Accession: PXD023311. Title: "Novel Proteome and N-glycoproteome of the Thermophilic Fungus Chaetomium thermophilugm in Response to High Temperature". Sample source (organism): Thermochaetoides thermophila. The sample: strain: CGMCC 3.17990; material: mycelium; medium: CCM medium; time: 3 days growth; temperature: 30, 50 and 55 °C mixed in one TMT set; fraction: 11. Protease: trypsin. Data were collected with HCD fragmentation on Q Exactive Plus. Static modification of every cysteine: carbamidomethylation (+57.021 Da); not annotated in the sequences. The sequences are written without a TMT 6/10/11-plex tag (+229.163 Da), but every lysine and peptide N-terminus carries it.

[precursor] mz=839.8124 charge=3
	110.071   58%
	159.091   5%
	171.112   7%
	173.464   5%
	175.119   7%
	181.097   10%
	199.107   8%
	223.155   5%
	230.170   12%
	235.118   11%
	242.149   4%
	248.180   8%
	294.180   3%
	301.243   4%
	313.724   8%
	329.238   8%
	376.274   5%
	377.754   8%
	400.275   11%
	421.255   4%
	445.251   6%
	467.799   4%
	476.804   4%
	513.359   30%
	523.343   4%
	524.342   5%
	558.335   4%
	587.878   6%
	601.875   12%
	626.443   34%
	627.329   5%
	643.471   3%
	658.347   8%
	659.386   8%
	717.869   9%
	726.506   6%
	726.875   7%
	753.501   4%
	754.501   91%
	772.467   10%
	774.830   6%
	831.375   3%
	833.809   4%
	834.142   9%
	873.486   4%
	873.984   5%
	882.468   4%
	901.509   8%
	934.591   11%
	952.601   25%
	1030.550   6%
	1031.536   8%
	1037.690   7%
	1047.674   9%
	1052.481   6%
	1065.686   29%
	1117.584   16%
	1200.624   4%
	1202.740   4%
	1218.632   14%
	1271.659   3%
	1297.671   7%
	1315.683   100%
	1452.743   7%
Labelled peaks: 175.119 [y1] | 445.251 [y4] | 558.335 [y5] | 659.386 [y6] | 772.467 [y7] | 901.509 [y8] | 1030.550 [y9] | 1117.584 [y10] | 1218.632 [y11] | 1315.683 [y12] | 658.347 [y12++] | 1452.743 [y13] | 726.875 [y13++] | 882.468 [y16++] | 329.238 [b1] | 400.275 [b2] | 513.359 [b3] | 626.443 [b4] | 754.501 [b5] | 952.601 [b7] | 1065.686 [b8] | 1202.740 [b9] | 601.875 [b9++] | 873.486 [b14++] | 1200.624 [y11-H2O] | 1297.671 [y12-H2O] | 717.869 [y13-H2O++] | 934.591 [b7-H2O] | 1047.674 [b8-H2O] | 301.243 [a1] | 726.506 [a5] | 1037.690 [a8] | 833.809 [p-H2O+++] | 834.142 [p-NH3+++] | 171.112 [internal IG] | 181.097 [internal PT-H2O] | 199.107 [internal PT] | 235.118 [internal HP] | 242.149 [internal LQ] | 110.071 [imm(H)] | 230.170 [whole tag] | 873.984 [b14++ 13C]
Candidate peptides:
1. VAILQPTLHPTSEELTIGNVR (99%)
Modified residues: only the fixed ones | Formula: C109[13C]4H190N29[15N]O34 | Order taken from the database: P6-T7, G18-V20